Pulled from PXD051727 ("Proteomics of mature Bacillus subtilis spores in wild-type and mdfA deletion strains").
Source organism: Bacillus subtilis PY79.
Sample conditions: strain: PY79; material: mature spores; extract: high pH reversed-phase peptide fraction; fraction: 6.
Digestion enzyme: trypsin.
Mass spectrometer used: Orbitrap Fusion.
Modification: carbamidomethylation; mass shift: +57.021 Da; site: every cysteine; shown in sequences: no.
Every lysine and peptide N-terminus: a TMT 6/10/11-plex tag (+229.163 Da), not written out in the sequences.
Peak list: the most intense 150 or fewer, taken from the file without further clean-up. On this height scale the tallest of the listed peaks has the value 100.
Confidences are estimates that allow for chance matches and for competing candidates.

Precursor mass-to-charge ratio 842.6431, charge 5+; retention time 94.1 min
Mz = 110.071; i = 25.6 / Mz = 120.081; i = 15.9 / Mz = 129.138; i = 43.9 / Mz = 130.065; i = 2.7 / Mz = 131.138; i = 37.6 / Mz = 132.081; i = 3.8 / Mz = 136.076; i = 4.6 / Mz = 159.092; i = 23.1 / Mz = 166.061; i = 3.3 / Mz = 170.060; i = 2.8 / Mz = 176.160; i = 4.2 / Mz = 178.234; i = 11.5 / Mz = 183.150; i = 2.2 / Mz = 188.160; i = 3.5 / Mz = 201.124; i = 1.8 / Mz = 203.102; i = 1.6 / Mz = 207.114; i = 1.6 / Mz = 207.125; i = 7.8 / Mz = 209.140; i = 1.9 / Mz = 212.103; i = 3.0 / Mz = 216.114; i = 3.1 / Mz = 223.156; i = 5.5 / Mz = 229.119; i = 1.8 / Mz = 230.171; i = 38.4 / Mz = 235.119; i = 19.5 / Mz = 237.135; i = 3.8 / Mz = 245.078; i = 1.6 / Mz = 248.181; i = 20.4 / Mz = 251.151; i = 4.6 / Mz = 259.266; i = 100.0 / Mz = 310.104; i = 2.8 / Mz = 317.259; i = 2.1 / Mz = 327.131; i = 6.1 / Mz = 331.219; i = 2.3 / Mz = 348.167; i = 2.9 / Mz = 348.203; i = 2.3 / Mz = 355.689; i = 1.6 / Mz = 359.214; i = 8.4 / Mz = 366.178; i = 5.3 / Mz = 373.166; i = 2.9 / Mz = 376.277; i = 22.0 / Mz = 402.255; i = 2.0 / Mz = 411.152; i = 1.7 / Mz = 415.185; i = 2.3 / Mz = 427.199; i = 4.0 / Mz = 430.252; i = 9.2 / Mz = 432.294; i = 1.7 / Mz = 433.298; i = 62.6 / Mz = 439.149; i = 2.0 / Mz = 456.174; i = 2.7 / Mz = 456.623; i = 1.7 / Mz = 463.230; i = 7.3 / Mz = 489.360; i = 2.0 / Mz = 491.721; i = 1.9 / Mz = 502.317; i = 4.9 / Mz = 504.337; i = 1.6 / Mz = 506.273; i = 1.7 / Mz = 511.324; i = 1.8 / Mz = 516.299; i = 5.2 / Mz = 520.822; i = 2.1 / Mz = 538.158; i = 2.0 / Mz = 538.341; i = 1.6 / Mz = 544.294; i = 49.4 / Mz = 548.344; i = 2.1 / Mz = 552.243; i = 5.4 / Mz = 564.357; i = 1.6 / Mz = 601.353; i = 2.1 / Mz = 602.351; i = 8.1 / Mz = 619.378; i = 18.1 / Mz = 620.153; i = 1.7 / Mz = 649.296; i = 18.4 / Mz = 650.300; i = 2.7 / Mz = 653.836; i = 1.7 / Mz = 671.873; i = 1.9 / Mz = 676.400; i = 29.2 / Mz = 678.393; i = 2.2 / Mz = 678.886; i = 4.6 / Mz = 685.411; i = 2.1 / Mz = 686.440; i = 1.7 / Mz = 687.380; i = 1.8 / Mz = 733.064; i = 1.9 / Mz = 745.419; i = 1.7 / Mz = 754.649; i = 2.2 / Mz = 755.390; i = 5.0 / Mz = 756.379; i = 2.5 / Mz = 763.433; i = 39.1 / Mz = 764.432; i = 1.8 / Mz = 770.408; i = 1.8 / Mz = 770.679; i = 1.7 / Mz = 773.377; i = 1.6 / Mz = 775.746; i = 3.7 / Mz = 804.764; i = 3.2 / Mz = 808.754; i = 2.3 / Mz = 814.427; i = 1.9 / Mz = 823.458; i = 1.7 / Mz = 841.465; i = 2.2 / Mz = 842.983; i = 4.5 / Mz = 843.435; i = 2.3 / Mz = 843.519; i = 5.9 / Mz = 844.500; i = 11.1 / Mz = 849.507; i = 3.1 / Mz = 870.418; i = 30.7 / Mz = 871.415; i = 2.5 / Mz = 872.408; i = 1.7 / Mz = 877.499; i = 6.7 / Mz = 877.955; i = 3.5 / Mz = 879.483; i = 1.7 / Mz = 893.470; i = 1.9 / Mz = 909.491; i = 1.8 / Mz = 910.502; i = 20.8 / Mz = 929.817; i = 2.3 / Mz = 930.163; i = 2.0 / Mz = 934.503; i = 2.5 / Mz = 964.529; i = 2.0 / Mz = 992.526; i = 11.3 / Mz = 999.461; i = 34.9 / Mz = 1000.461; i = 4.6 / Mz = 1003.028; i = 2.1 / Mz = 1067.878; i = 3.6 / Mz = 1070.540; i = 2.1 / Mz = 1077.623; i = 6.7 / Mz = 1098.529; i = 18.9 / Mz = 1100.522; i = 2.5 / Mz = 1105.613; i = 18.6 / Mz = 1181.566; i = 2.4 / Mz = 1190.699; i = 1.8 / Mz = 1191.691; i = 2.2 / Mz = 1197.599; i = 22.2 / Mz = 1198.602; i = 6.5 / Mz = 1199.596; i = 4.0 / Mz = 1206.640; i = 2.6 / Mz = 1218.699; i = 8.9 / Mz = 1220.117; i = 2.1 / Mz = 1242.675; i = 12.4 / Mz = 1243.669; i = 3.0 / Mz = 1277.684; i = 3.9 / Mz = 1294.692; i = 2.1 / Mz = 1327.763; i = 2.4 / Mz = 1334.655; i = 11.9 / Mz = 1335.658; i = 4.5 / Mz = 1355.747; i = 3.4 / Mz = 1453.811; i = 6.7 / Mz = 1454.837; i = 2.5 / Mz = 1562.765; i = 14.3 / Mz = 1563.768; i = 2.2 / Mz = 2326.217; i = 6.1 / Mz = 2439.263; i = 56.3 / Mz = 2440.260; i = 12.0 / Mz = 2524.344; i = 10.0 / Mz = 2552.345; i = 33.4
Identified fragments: 376.277 (y1); 433.298 (y2); 619.378 (y3); 676.400 (y4); 763.433 (y5); 910.502 (y6); 359.214 (b1); 430.252 (b2); 544.294 (b3); 755.390 (b5); 870.418 (b6); 999.461 (b7); 1098.529 (b8); 1197.599 (b9); 1334.655 (b10); 1562.765 (b12); 775.746 (b16+++); 2439.263 (b17); 2552.345 (b18); 602.351 (y3-NH3); 745.419 (y5-H2O); 893.470 (y6-NH3); 773.377 (b12-NH3++); 331.219 (a1); 402.255 (a2); 516.299 (a3); 1070.540 (a8); 2524.344 (a18); 201.124 (internal EV-CO); 207.125 (internal PH-CO); 209.140 (internal VH-CO); 212.103 (internal NP); 223.156 (internal HI-CO); 229.119 (internal EV); 235.119 (internal PH); 237.135 (internal VH); 245.078 (internal DE); 251.151 (internal HI); 327.131 (internal PND); 348.203 (internal IPH); 366.178 (internal HID); 415.185 (internal IDAD); 456.174 (internal PNDE); 463.230 (internal PHID); 601.353 (internal KEN); 649.296 (internal PHIDAD); 110.071 (imm H); 120.081 (imm F); 136.076 (imm Y); 159.092 (imm W); 230.171 (cleaved tag); 129.138 (tag reporter); 131.138 (tag reporter); 650.300 (internal PHIDAD isotope); 764.432 (y5 isotope); 871.415 (b6 isotope); 1000.461 (b7 isotope); 1198.602 (b9 isotope); 1199.596 (b9 2nd isotope); 1335.658 (b10 isotope); 1563.768 (b12 isotope); 2440.260 (b17 isotope)
Putative peptide: EANPNDEVVHIDLYKENIPHIDADVFSGWGK
Posterior probability: 0.99
PTMs: only the fixed ones; Chemical formula: C182[13C]12H293N44[15N]3O57; Bonds covered: 19 of 30; Source protein: FMN-dependent NADH:quinone oxidoreductase 2 (azoR2, O32224); Organism: Bacillus subtilis; Neutral mass: 4208.179 Da; Order not fixed by the main ion series: P4-N5, I11-D12, L13-E16, P19-V25